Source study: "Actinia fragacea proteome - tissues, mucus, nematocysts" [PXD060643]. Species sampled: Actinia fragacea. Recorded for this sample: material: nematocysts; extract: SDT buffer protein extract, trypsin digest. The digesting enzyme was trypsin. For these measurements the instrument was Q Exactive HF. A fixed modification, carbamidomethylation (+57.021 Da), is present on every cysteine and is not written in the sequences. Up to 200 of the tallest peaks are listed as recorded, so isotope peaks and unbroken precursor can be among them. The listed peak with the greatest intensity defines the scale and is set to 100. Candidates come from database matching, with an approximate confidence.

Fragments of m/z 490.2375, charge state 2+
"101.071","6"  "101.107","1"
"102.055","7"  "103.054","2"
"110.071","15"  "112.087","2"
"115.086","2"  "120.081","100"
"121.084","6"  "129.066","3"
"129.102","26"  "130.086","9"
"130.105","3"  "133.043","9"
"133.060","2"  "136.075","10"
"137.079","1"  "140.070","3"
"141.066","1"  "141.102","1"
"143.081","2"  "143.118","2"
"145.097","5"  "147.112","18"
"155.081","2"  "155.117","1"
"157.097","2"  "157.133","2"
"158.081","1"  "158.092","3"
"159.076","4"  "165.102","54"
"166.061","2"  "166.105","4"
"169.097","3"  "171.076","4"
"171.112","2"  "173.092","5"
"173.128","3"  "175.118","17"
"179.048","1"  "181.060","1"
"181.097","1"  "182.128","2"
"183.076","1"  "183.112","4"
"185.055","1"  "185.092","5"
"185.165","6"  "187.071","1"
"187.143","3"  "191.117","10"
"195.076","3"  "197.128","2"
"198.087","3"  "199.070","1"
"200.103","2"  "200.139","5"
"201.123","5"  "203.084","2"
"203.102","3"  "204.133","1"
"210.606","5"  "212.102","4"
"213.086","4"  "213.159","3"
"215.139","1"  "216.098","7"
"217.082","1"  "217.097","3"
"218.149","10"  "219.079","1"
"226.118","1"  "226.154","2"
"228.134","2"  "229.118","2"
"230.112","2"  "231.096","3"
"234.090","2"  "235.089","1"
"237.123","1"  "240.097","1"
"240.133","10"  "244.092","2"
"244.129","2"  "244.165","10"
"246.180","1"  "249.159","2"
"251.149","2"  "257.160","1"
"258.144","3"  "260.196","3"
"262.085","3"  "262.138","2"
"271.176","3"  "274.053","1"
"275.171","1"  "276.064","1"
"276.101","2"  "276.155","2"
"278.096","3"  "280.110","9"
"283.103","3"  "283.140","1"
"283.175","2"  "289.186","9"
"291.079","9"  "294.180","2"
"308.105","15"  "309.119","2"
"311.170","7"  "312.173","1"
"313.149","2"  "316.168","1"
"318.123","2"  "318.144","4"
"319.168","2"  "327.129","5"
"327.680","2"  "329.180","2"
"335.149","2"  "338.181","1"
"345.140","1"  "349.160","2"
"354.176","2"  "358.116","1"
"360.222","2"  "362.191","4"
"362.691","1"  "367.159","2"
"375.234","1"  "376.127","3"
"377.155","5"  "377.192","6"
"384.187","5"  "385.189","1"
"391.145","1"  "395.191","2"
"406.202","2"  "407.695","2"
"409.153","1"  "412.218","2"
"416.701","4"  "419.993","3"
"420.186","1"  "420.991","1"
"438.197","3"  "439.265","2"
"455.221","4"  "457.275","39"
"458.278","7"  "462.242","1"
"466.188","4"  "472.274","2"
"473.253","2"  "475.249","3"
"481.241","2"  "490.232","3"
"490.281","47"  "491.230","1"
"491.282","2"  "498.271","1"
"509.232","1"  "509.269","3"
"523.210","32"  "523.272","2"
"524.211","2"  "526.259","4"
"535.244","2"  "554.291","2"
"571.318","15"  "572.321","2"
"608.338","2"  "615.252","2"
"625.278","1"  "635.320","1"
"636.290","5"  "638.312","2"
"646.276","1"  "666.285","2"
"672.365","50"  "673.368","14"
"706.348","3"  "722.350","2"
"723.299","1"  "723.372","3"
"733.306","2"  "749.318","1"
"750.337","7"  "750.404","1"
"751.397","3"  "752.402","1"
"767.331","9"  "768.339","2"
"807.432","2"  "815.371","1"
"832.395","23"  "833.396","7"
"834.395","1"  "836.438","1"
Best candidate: FCTNPAAAK, very strong
Modified residues: only the fixed ones | Calculated monoisotopic mass: 978.4593 Da | Error: +1.2 ppm | Share of listed intensity explained: 47% | Backbone bonds with an ion: 8 of 8
Fragment ions: immonium K (101.107); int. AA-CO (115.086); immonium F (120.081); immonium F iso1 (121.084); y1-H2O (129.102); y1-NH3 (130.086); y1-H2O iso1 (130.105); immonium C(cam) (133.043); int. PA-CO (141.102); int. AA (143.081); y1 (147.112); int. PA (169.097); int. TN-H2O (198.087); y2-H2O (200.139); y2-NH3 (201.123); int. NP (212.102); int. TN (216.098); y2 (218.149); int. CT-CO (234.090); int. PAA (240.133); int. CT (262.085); y3-H2O (271.176); a2 (280.110); int. NPA (283.140); y3 (289.186); b2 (308.105); int. PAAA (311.170); int. PAAA iso1 (312.173); int. TNP (313.149); y7-H2O 2+ (327.680); int. NPAA (354.176); int. CTN-H2O (358.116); y4 (360.222); int. CTN (376.127); int. TNPA (384.187); int. TNPA iso1 (385.189); b3-H2O (391.145); y8-H2O 2+ (407.695); b3 (409.153); y8 2+ (416.701); y5 (457.275); y5 iso1 (458.278); precursor 2+ (490.232); y6-NH3 (554.291); y6 (571.318); y6 iso1 (572.321); y7 (672.365); y7 iso1 (673.368); y8-NH3 (815.371); y8 (832.395); y8 iso1 (833.396); y8 iso2 (834.395)